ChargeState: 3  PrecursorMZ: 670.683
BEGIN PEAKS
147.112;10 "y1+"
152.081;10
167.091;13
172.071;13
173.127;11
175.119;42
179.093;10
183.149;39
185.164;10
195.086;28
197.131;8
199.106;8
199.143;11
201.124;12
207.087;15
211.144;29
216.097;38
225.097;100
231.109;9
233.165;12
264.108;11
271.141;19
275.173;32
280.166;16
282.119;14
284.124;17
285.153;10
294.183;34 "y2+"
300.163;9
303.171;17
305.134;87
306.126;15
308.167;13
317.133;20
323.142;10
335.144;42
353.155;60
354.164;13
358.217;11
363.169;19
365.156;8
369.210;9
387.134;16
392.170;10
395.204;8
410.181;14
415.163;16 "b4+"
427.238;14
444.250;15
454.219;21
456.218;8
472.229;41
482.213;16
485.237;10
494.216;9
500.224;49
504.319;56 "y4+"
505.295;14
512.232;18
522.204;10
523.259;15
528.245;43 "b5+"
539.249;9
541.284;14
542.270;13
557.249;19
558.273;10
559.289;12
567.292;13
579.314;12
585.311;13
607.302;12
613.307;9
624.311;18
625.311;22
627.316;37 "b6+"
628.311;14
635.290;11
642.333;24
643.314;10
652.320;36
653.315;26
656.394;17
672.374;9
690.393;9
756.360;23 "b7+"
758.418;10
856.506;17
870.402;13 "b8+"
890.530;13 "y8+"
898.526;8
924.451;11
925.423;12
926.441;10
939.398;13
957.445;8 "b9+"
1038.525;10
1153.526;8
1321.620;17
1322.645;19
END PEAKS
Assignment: M[Oxidation]VAD[Dehydrated]LVENSYSISVPIFK
Confidence in the match: toss-up, 40%
Precursor neutral mass: 2009.027 Da

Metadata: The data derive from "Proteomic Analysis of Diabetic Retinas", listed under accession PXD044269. Sample source (organism): Mus musculus. Conditions of this sample: strain: C57BL/6J; material: retina; extract: global proteome (no glycan enrichment). The protein sample was treated with trypsin for digestion. The instrument was LTQ Orbitrap Velos, and the fragmentation method was HCD.